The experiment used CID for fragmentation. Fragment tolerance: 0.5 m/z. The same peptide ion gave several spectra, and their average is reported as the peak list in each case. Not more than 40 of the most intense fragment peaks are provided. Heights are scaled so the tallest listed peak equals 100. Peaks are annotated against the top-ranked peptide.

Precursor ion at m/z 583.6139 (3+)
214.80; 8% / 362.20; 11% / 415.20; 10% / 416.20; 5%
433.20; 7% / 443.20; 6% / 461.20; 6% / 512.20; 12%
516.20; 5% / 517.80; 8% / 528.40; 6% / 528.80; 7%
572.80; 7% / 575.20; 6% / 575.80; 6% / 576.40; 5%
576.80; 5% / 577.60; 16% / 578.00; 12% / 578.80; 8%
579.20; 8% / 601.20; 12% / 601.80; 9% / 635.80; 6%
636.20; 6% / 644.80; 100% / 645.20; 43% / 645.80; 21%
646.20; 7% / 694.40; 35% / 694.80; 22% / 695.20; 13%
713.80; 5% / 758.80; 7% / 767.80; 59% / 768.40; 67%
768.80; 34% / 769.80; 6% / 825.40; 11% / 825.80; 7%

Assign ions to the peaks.
b3 362.20
b4-H2O 443.20
b4 461.20
b10++ 528.40
y11++ 572.80
precursor-H2O+++ 577.60
y12++ 601.20
y13++ 644.80
y14++ 694.80
y15++ 767.80
y16++ 825.40

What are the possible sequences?
VDFVSGLHTVC[+57.0215]GAGDSK [99%]

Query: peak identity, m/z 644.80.
m/z 644.80 represents y13++, namely the last 13 residues (SGLHTVCGAGDSK), charge 2+.

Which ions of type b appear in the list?
b3, b4 and b10.